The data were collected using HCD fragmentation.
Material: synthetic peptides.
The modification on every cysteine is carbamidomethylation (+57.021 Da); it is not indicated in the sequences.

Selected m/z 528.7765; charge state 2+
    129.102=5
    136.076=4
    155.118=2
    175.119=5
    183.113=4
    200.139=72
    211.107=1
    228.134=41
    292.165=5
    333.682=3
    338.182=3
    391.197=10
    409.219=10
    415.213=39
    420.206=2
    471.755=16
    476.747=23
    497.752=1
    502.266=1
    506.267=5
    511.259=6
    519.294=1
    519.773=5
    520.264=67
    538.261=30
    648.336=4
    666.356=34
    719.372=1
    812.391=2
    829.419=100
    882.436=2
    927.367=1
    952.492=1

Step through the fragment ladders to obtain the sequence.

Precursor m/z = 528.7765, charge = 2+, neutral mass = 1055.538 Da.

We read the y series from the C-terminus, starting from water plus a proton (19.018):
y1 175.119: +156.101 = R
y2 338.182: +163.063 = Y
y3 409.219: +71.037 = A
y4 538.261: +129.042 = E
y5 666.356: +128.095 = K
y6 829.419: +163.063 = Y
Subtract the last y ion from the whole peptide (MH+): 227.13 = possibly A + R, or L/I + N, or Q + V (order not shown)

b ions in order from the N-terminus, measured from a proton (1.007):
b2 228.134: +227.127 = possibly A + R, or L/I + N, or Q + V (order not shown)
b3 391.197: +163.063 = Y
b4 519.294: +128.097 = K
b5 648.336: +129.042 = E
b6 719.372: +71.036 = A
b7 882.436: +163.064 = Y
Last b -> MH+ - H2O (whole peptide): 156.10 = R

Result: [gap 227.127]YKEAYR, incomplete where a mass is shown.

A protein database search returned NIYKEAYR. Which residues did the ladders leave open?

The gap of 227.127 is NI, calculated 227.127.
Calculated mass 1055.540 Da; observed 1055.538 Da.

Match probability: 99%
Peaks accounted for:
  136.076 imm. Y
  175.119 y1
  200.139 a2
  211.107 b2-NH3
  228.134 b2
  292.165 YK internal
  333.682 y5^2
  338.182 y2
  391.197 b3
  409.219 y3
  415.213 y6^2
  471.755 y7^2
  502.266 b4-NH3
  519.294 b4
  519.773 precursor-H2O^2
  520.264 precursor-NH3^2
  538.261 y4
  648.336 b5
  666.356 y5
  719.372 b6
  812.391 y6-NH3
  829.419 y6
  882.436 b7